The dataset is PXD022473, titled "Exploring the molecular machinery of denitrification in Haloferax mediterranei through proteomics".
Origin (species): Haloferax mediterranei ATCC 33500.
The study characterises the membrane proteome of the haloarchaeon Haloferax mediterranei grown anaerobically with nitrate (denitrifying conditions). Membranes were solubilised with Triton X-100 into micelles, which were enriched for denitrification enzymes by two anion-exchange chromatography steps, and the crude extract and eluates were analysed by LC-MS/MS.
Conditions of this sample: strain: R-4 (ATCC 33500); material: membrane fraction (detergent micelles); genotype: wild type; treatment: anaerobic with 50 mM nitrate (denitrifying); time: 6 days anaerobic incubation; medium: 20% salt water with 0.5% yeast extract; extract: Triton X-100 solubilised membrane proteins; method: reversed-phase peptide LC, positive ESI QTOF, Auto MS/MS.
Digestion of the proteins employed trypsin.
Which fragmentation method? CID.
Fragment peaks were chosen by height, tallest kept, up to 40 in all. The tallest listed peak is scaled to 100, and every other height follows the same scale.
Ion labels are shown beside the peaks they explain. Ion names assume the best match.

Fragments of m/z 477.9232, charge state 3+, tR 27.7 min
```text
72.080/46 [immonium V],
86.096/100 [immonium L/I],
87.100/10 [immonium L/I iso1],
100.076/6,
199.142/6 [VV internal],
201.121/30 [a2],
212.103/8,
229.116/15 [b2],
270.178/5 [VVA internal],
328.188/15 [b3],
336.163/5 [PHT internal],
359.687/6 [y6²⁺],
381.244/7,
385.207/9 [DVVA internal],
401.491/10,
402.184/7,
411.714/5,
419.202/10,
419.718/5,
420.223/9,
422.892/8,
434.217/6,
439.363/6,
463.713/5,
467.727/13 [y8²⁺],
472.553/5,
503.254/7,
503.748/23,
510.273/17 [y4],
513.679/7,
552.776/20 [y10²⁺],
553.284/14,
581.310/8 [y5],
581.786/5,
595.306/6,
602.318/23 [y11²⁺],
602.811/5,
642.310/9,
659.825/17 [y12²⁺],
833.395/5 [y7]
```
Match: IDVVATDHAPHTR, 90%
Chemical formula: C61H98N20O20
Mass error: +14.7 ppm
Matched intensity: 67%
Cleavages seen: 8 of 12
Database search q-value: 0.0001
Protein's organism: Haloferax mediterranei
Precursor neutral mass: 1430.748 Da
Stretches of unproven order: V4-A5, P10-R13